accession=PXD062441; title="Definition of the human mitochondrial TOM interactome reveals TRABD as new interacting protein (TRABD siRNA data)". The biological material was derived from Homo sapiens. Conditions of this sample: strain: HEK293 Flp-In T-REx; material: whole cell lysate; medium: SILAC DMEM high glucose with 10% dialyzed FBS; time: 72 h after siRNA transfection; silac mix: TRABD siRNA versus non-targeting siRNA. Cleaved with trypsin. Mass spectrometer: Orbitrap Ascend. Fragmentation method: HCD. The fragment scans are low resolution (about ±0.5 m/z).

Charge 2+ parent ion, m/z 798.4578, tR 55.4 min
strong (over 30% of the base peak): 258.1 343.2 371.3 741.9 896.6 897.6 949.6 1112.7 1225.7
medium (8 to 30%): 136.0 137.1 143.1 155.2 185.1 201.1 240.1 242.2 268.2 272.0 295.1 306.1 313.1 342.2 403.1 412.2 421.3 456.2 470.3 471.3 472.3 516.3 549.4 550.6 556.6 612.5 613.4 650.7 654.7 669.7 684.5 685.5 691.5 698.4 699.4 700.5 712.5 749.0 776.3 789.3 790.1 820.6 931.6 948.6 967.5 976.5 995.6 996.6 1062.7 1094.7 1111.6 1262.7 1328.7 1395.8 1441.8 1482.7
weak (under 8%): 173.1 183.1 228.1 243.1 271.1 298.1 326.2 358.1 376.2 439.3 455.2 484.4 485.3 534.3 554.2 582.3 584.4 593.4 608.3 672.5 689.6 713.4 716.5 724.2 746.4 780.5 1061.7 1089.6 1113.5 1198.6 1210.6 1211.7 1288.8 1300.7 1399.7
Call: ISGLIYEETR[+10.0083]GVLK[+8.0142], 99%
Mods: a heavy SILAC label on R10 and a heavy SILAC label on K14 | Elemental formula: C59[13C]12H120N12[15N]6O22 | Precursor mass error: -2.4 ppm | Explained intensity: 44% | Backbone bonds with an ion: 10 of 13 | Protein: Histone H4 (H4C1, P62805) | Taxon: Homo sapiens | Neutral mass: 1594.901 Da | Residues whose order the peaks leave open: T9-V12
Identified fragments:
m/z 1112.7: y9
m/z 1225.7: y10
m/z 949.6: y8
m/z 258.1: b3
m/z 371.3: b4
m/z 343.2: a4
m/z 741.9: y13++
m/z 240.1: b3-H2O
m/z 1328.7: b12
m/z 698.4: y12++
m/z 691.5: y6
m/z 137.1: y1-H2O
m/z 613.4: y10++
m/z 820.6: y7
m/z 136.0: immonium Y
m/z 1482.7: y13
m/z 268.2: y2
m/z 1395.8: y12
m/z 1441.8: b13
m/z 201.1: b2
m/z 155.2: y1
m/z 1094.7: y9-H2O
m/z 931.6: y8-H2O
m/z 484.4: b5
m/z 173.1: a2
m/z 1300.7: a12
m/z 183.1: b2-H2O
m/z 1211.7: b11-H2O
m/z 1113.5: y9 iso1